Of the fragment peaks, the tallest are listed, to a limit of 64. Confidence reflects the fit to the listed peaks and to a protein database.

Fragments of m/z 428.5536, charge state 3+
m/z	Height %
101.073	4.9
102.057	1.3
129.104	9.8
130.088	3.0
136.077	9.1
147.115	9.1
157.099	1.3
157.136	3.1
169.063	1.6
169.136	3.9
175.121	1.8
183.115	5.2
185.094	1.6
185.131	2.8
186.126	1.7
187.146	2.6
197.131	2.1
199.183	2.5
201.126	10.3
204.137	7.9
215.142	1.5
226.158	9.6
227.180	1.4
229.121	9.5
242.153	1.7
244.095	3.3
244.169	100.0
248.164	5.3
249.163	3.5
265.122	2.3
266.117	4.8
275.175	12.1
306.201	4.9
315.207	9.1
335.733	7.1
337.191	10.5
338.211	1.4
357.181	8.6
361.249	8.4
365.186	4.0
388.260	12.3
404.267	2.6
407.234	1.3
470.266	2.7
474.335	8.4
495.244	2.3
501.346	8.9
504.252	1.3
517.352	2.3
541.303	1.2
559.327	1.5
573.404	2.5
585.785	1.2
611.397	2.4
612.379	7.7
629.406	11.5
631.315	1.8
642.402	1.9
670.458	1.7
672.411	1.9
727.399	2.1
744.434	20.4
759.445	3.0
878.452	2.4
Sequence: LYEDDMLTKR
ID confidence: probable, 90%
Other possibilities: none
PTMs: none
Theoretical neutral mass: 1282.6227 Da
Precursor error: +12.6 ppm
Organism: Carnobacterium maltaromaticum
Measured neutral mass: 1282.639 Da
Peak annotations:
102.057,Imm-E
136.077,Imm-Y
175.121,y1
249.163,a2
404.267,y3
495.244,y8-H2O^2+
504.252,y8^2+
517.352,y4
585.785,y9^2+
878.452,y7
Another precursor seems to contribute: LDQILAGK [z=2] - y1 147.115, y2 204.137, b2 229.121, y3 275.175, b3 357.181, y4 388.260, b4 470.266, y5 501.346, y6 629.406, y7 744.434

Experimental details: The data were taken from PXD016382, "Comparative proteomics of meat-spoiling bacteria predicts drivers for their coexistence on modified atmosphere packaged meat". Recorded for this sample: material: bacterial cells; medium: meat simulation medium; time: exponential growth phase. Proteins were digested with trypsin. Fragmentation: HCD; instrument: Q Exactive HF-X.